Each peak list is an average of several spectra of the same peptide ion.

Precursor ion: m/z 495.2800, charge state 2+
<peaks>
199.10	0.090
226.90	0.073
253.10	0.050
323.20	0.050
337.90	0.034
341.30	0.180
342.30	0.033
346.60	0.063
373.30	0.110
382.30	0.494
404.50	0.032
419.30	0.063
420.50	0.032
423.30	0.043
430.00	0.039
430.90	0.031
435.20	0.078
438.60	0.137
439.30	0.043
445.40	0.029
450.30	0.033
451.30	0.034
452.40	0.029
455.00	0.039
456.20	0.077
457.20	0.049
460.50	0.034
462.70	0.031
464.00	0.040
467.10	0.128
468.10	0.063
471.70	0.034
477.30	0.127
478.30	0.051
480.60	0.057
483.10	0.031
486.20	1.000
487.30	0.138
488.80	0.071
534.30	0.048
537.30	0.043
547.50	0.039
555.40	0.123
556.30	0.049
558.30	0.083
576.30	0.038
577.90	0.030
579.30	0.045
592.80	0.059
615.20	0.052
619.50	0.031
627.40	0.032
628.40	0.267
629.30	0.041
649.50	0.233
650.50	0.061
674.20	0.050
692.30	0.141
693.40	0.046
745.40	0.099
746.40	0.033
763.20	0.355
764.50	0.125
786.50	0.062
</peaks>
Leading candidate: IIAHVDHGK [secure, 99%]
Formula: C44H72N14O12
Calculated monoisotopic mass: 988.5454 Da
Bond coverage: 7 of 8
Peak identities: 199.10 a2 | 323.20 y3-H2O | 341.30 y3 | 373.30 y7-H2O²⁺ | 382.30 y7²⁺ | 435.20 b4 | 438.60 y8²⁺ | 456.20 y4 | 486.20 precursor-H2O²⁺ | 534.30 b5 | 537.30 y5-H2O | 555.40 y5 | 556.30 y5 isotope | 649.50 b6 | 650.50 b6 isotope | 692.30 y6 | 693.40 y6 isotope | 745.40 y7-H2O | 763.20 y7 | 786.50 b7

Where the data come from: Derived from Escherichia coli. MS2 fragmentation method: CID. Low-resolution MS/MS; allow 0.5 m/z on fragment masses.